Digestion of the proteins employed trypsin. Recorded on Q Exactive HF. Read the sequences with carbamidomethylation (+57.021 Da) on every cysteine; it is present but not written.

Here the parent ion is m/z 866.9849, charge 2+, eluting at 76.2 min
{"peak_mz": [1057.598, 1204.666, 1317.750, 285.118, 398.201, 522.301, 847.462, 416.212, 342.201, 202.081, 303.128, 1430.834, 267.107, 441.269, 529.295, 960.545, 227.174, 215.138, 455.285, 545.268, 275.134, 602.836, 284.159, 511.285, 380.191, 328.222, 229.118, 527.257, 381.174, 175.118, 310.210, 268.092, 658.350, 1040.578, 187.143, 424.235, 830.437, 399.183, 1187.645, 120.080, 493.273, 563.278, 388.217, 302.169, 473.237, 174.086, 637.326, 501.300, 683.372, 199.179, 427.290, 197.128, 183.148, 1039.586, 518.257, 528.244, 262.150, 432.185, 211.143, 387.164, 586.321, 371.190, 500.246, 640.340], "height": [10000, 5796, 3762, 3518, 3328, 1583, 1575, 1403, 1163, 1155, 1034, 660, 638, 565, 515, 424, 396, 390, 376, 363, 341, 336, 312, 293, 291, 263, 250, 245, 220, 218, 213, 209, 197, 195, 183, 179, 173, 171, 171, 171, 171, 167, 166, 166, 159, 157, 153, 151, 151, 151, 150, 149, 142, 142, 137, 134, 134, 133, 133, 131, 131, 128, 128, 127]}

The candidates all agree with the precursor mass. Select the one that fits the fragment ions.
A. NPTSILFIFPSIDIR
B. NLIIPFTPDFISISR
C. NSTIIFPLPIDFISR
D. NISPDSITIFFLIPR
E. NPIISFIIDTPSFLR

Result: C, NSTIIFPLPIDFISR.

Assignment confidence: 99%
Fragment annotation: 175.118 -> y1, 262.150 -> y2, 522.301 -> y4, 637.326 -> y5, 847.462 -> y7, 424.235 -> y7++, 960.545 -> y8, 1057.598 -> y9, 1204.666 -> y10, 602.836 -> y10++, 1317.750 -> y11, 1430.834 -> y12, 202.081 -> b2, 303.128 -> b3, 416.212 -> b4, 529.295 -> b5, 830.437 -> y7-NH3, 1039.586 -> y9-H2O, 1040.578 -> y9-NH3, 1187.645 -> y10-NH3, 285.118 -> b3-H2O, 398.201 -> b4-H2O, 399.183 -> b4-NH3, 511.285 -> b5-H2O, 658.350 -> b6-H2O, 174.086 -> a2, 275.134 -> a3, 388.217 -> a4, 501.300 -> a5, 183.148 -> internal PL-CO, 187.143 -> internal TI-CO, 197.128 -> internal TI-H2O, 199.179 -> internal II-CO, 211.143 -> internal PL, 215.138 -> internal TI, 227.174 -> internal II, 229.118 -> internal ID, 284.159 -> internal STI-H2O, 302.169 -> internal STI, 310.210 -> internal TII-H2O, 328.222 -> internal TII, 473.237 -> internal PIDF, 586.321 -> internal PIDFI, 683.372 -> internal PLPIDF, 120.080 -> immonium F